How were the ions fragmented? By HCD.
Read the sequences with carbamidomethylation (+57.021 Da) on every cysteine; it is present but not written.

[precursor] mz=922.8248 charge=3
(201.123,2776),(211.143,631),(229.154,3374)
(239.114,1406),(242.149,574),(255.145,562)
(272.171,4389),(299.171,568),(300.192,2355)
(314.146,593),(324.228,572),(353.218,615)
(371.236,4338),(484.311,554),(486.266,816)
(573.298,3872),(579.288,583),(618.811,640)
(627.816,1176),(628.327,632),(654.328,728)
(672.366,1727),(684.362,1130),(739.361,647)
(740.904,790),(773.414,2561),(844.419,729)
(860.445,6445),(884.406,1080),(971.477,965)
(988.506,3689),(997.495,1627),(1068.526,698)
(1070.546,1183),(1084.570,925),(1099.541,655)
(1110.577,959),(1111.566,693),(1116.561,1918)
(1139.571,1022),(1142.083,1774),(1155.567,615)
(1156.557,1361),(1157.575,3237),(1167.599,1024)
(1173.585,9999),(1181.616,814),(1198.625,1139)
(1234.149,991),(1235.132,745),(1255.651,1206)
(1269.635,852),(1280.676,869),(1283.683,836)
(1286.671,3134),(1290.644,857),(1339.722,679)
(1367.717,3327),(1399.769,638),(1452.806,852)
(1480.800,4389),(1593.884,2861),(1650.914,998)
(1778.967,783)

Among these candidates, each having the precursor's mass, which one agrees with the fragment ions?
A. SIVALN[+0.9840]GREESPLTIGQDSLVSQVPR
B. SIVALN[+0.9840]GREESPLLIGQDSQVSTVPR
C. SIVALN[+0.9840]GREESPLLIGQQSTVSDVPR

The answer is C.

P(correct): 0.99
Peak identities: 201.123 b2, 211.143 int(PL), 255.145 y2-NH3, 272.171 y2, 299.171 int(IGQ), 300.192 b3, 314.146 int(GQQ), 324.228 int(PLL), 353.218 b4-H2O, 484.311 b5, 486.266 y4, 573.298 y5, 579.288 b11++, 618.811 b12-H2O++, 627.816 b12++, 672.366 y6, 684.362 b13++, 740.904 b14++, 773.414 y7, 860.445 y8, 971.477 y9-NH3, 988.506 y9, 1070.546 b10, 1084.570 y20++, 1099.541 y10-NH3, 1116.561 y10, 1139.571 b11-H2O, 1142.083 y21++, 1155.567 y11-H2O, 1156.557 y11-NH3, 1157.575 b11, 1173.585 y11, 1198.625 b23++, 1234.149 y23++, 1269.635 y12-NH3, 1283.683 y24++, 1286.671 y12, 1339.722 a13, 1367.717 b13, 1452.806 a14, 1480.800 b14, 1593.884 b15, 1650.914 b16, 1778.967 b17